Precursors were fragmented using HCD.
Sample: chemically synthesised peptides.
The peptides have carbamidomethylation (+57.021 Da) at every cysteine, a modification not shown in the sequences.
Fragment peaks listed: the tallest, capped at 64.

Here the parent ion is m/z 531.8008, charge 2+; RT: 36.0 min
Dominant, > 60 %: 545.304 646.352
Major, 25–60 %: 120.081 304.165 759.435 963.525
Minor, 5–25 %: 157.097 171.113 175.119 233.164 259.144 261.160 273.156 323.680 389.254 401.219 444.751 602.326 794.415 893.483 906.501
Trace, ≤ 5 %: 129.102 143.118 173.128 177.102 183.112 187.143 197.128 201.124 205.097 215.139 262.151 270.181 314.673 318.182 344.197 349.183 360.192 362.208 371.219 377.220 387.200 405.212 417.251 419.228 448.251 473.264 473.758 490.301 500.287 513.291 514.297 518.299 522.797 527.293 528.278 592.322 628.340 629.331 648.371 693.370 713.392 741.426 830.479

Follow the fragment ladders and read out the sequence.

At charge 2+, a precursor m/z of 531.8008 gives a neutral mass of 1061.587 Da.

From the C-terminus, the y series, with water plus one proton (19.018) as its origin:
y1 175.119: +156.101 = R
y2 262.151: +87.032 = S
y3 349.183: +87.032 = S
y4 448.251: +99.068 = V
y5 545.304: +97.053 = P
y6 646.352: +101.048 = T
y7 759.435: +113.083 = L/I
y8 906.501: +147.066 = F
y9 963.525: +57.024 = G
MH+ - last y ion: 99.07 = V

b series | from N-terminus | start H+ (1.007):
b? 157.097: +156.090 = a gap that may be R, or G + V (this step gives no order)
b? 304.165: +147.068 = F
b? 417.251: +113.086 = L/I
b? 518.299: +101.048 = T

The matching sequence is VGFITPVSSR, which has a calculated mass of 1061.587 Da. The steps do not tell L from I, so the letters chosen there are not shown by the ladders.

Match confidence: high
Fragment assignments:
- 120.081: F immonium
- 129.102: a2
- 157.097: b2
- 175.119: y1
- 177.102: internal GF-CO
- 187.143: internal IT-CO
- 197.128: internal PV
- 205.097: internal GF
- 215.139: internal IT
- 233.164: internal FI-CO
- 261.160: internal FI
- 262.151: y2
- 273.156: y5²⁺
- 304.165: b3
- 314.673: y6-H2O²⁺
- 318.182: internal GFI
- 323.680: y6²⁺
- 344.197: internal FIT-H2O
- 349.183: y3
- 362.208: internal FIT
- 371.219: y7-H2O²⁺
- 389.254: a4
- 417.251: b4
- 419.228: internal GFIT
- 444.751: y8-H2O²⁺
- 448.251: y4
- 473.264: y9-H2O²⁺
- 473.758: y9-NH3²⁺
- 490.301: a5
- 500.287: b5-H2O
- 518.299: b5
- 522.797: precursor-H2O²⁺
- 527.293: y5-H2O
- 528.278: y5-NH3
- 545.304: y5
- 628.340: y6-H2O
- 629.331: y6-NH3
- 646.352: y6
- 741.426: y7-H2O
- 759.435: y7
- 906.501: y8
- 963.525: y9